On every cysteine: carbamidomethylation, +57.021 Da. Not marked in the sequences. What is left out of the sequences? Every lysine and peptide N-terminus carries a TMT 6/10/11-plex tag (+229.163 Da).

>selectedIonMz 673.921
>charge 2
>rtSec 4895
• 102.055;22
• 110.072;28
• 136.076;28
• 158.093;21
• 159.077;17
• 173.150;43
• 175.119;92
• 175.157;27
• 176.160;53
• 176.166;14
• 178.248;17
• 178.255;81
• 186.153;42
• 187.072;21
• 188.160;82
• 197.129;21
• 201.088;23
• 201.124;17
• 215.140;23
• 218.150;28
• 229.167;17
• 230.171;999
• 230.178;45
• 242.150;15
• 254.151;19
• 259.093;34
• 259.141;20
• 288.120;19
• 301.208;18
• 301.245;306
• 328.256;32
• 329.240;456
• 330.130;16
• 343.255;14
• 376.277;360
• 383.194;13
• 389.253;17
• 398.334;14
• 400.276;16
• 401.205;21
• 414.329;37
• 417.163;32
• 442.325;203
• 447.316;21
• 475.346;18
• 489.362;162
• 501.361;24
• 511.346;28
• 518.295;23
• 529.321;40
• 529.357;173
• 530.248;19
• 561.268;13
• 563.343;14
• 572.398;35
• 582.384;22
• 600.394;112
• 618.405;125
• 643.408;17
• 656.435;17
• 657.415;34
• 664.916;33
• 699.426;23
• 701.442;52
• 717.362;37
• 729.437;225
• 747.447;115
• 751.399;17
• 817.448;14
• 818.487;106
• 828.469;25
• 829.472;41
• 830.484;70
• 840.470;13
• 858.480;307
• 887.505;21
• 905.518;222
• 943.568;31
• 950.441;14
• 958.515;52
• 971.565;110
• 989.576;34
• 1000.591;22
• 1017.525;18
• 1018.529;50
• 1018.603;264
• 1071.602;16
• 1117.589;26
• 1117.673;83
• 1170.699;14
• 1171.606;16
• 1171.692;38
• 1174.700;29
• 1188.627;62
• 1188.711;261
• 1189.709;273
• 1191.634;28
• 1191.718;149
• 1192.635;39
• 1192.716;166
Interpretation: VLSAEEIK, probability 0.99
Theoretical neutral mass: 1345.8223 Da; Share of listed intensity explained: 65%; Backbone bonds with an ion: 7 of 7; Protein: Redox-active disulfide protein 2 (Dhaf_1221, B8G163); Location: 65-72; Measured neutral mass: 1345.827 Da; Residues the ladder does not order: none
Matched peaks:
102.055	immonium E
159.077	int SA
201.088	int AE
201.124	int LS
230.171	cleaved tag
259.093	int EE
288.120	int SAE
301.245	a1
329.240	b1
330.130	int AEE
376.277	y1
401.205	int LSAE
414.329	a2
417.163	int SAEE
442.325	b2
489.362	y2
501.361	a3
511.346	b3-H2O
529.357	b3
572.398	a4
582.384	b4-H2O
600.394	b4
618.405	y3
664.916	precursor-H2O++
701.442	a5
729.437	b5
747.447	y4
818.487	y5
830.484	a6
840.470	b6-H2O
858.480	b6
887.505	y6-H2O
905.518	y6
943.568	a7
971.565	b7
1000.591	y7-H2O
1018.603	y7

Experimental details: Sample origin: Desulfitobacterium hafniense DCB-2. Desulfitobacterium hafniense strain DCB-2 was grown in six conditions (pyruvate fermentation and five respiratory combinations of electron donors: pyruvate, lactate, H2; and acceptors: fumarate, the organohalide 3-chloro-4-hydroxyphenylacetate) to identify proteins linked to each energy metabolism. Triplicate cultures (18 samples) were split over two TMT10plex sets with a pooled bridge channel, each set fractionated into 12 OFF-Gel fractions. The sample: strain: DCB-2; material: cells; extract: OFF-Gel peptide fraction; fraction: 02. Digestion: trypsin. Setup: Orbitrap Fusion Lumos, HCD.